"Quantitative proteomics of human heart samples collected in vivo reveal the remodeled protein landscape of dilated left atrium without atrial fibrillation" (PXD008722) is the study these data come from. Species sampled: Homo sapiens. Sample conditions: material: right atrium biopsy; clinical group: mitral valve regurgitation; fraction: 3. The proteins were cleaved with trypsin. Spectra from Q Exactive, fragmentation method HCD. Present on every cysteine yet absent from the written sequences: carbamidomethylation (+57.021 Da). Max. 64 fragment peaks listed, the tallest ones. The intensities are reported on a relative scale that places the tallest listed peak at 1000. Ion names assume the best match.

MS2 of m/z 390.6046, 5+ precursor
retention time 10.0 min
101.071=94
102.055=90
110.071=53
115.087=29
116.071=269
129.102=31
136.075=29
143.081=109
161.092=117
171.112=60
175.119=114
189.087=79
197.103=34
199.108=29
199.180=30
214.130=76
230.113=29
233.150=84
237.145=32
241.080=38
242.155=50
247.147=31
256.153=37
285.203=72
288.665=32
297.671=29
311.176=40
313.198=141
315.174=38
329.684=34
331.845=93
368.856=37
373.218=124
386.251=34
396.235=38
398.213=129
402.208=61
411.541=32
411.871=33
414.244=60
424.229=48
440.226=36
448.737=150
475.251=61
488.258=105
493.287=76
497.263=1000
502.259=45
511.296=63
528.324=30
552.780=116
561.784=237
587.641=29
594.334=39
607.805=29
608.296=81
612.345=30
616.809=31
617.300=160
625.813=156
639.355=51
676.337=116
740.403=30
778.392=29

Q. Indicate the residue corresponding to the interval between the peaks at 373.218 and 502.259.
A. The observed gap, 129.041, agrees with the residue mass of glutamate (E), 129.043.

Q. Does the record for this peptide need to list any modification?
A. No modifications to list.

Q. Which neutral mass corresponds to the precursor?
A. The value is 1947.987 Da, the product of (m/z − 1.00728) and 5.

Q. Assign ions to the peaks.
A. y1+ (175.12) | y3+ (373.22) | y4+ (502.26) | y5++ (329.68) | y6++ (398.21) | y7++ (448.74) | y8++ (497.26) | y8+++ (331.85) | y9++ (561.78) | y10++ (625.81) | y11++ (676.34) | y15+++ (587.64) | b2+ (189.09) | b4+ (402.21) | y6-NH3+ (778.39) | y7-NH3++ (440.23) | y8-H2O++ (488.26) | y9-H2O++ (552.78) | y10-H2O++ (616.81) | y10-NH3++ (617.30) | a2+ (161.09) | PT-CO internal (171.11) | PT internal (199.11) | GR internal (214.13) | TQ internal (230.11) | GRV internal (313.20) | TGR internal (315.17) | TGRV internal (414.24) | immonium Q (101.07) | immonium E (102.06) | immonium H (110.07)

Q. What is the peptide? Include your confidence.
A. STGRVPTQEPTHREPTR (0.99)